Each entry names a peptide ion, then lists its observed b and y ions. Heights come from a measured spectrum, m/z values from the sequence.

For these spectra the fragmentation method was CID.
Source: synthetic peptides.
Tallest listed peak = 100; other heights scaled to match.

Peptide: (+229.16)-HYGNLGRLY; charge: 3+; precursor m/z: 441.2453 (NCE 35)
182.081	9	y1
184.118	3	b1(2+)
265.650	13	b2(2+)
294.161	43	b3(2+)
295.165	2	y2
311.190	10	y5(2+)
351.182	98	b4(2+)
367.229	81	b1
368.211	17	y6(2+)
407.724	48	b5(2+)
451.266	3	y3
478.253	12	y8(2+)
508.288	100	y4
514.285	6	b7(2+)
530.292	6	b2
570.827	14	b8(2+)
587.314	11	b3
621.372	27	y5
701.357	20	b4
735.415	19	y6
792.436	10	y7

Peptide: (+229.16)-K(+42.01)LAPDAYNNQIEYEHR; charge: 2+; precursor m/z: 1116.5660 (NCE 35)
400.276	43	b1
441.220	6	y3
513.360	43	b2
584.397	73	b3
604.284	18	y4
629.835	5	b9(2+)
718.831	2	y11(2+)
733.326	7	y5
750.406	2	b11(2+)
776.345	3	y12(2+)
796.477	92	b5
814.928	4	b12(2+)
846.410	6	y6
867.514	8	b6
974.469	8	y7
1029.510	10	b15(2+)
1030.577	14	b7
1088.512	14	y8
1144.620	6	b8
1202.555	17	y9
1258.663	7	b9
1365.618	6	y10
1386.721	8	b10
1436.655	100	y11
1499.806	7	b11
1551.682	3	y12
1628.848	17	b12
1648.735	87	y13
1719.772	25	y14
1791.911	4	b13
1832.856	24	y15
1920.954	16	b14

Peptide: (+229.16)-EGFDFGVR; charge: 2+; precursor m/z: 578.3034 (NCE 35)
175.119	2	y1
331.209	2	y3
359.213	3	b1
416.234	2	b2
478.277	99	y4
563.303	3	b3
678.330	100	b4
797.394	6	y7
825.398	3	b5
882.419	9	b6
981.488	7	b7

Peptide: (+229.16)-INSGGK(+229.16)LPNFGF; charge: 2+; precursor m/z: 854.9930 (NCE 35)
343.254	17	b1
370.176	2	y3
457.297	14	b2
484.219	1	y4
508.319	37	b6(2+)
526.311	1	y7(2+)
544.329	9	b3
564.861	68	b7(2+)
581.272	28	y5
583.332	1	y9(2+)
601.351	7	b4
613.387	5	b8(2+)
626.848	1	y10(2+)
658.372	6	b5
670.409	100	b9(2+)
683.869	1	y11(2+)
694.356	11	y6
743.943	81	b10(2+)
772.453	71	b11(2+)
1015.630	48	b6
1051.614	5	y7
1108.635	10	y8
1128.714	80	b7
1165.657	19	y9
1252.689	18	y10
1339.810	2	b9
1366.732	45	y11

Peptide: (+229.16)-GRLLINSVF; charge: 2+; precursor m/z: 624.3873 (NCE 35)
265.155	2	y2
335.234	4	b4(2+)
391.776	6	b5(2+)
443.293	2	b2
448.798	22	b6(2+)
492.314	100	b7(2+)
541.848	60	b8(2+)
556.377	2	b3
669.461	4	b4
782.545	7	b5
896.588	6	b6
983.620	13	b7
1082.688	4	b8

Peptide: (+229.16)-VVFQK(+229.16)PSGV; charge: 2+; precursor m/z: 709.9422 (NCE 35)
329.239	29	b1
359.193	9	y4
428.307	24	b2
530.850	100	b5(2+)
575.375	18	b3
579.376	4	b6(2+)
622.892	20	b7(2+)
651.403	26	b8(2+)
703.434	9	b4
716.450	14	y5
844.509	16	y6
991.577	46	y7
1060.692	16	b5
1090.646	58	y8
1244.777	2	b7

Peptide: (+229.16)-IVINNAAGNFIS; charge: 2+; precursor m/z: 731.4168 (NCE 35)
343.254	2	b1
442.323	2	b2
537.267	1	y5
555.407	2	b3
608.304	5	y6
669.450	2	b4
679.341	100	y7
783.493	1	b5
854.530	7	b6
907.427	2	y9
925.567	5	b7
1020.511	2	y10
1096.631	4	b9
1119.579	2	y11
1243.700	3	b10

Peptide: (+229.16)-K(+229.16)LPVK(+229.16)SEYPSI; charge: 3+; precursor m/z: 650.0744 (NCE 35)
219.134	2	y2
294.218	6	b1(2+)
316.187	13	y3
350.760	10	b2(2+)
399.286	1	b3(2+)
448.820	3	b4(2+)
479.250	5	y4
587.428	5	b1
624.855	1	y9(2+)
627.449	15	b5(2+)
670.965	6	b6(2+)
700.512	5	b2
735.487	74	b7(2+)
817.018	100	b8(2+)
896.633	28	b4
909.061	5	b10(2+)
1052.583	2	y7
1248.704	5	y9

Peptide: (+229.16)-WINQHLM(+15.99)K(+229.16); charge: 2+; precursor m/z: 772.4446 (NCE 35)
376.276	50	y1
416.250	100	b1
529.334	50	b2
908.494	50	b5
1015.556	100	y6
1021.578	50	b6

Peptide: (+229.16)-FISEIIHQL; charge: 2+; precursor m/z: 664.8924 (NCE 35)
260.160	3	y2
377.239	2	b1
397.219	13	y3
490.323	2	b2
510.303	3	y4
535.316	28	b7(2+)
577.355	1	b3
599.345	100	b8(2+)
623.388	3	y5
706.397	11	b4
819.481	23	b5
932.565	56	b6
1069.624	12	b7

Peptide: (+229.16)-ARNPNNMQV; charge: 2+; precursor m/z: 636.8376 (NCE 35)
246.145	2	y2
301.207	2	b1
377.185	2	y3
391.727	4	b5(2+)
448.749	12	b6(2+)
457.308	5	b2
514.269	15	b7(2+)
571.351	11	b3
578.298	100	b8(2+)
605.271	3	y5
668.404	1	b4
702.324	7	y6
782.447	4	b5
816.367	1	y7
896.490	5	b6
972.468	2	y8
1027.531	9	b7

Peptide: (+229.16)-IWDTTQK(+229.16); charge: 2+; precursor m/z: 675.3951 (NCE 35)
343.254	21	b1
376.276	27	y1
504.334	10	y2
529.334	8	b2
605.382	9	y3
644.361	100	b3
706.430	64	y4
745.408	5	b4
821.457	18	y5
846.456	9	b5
974.514	7	b6
1007.536	31	y6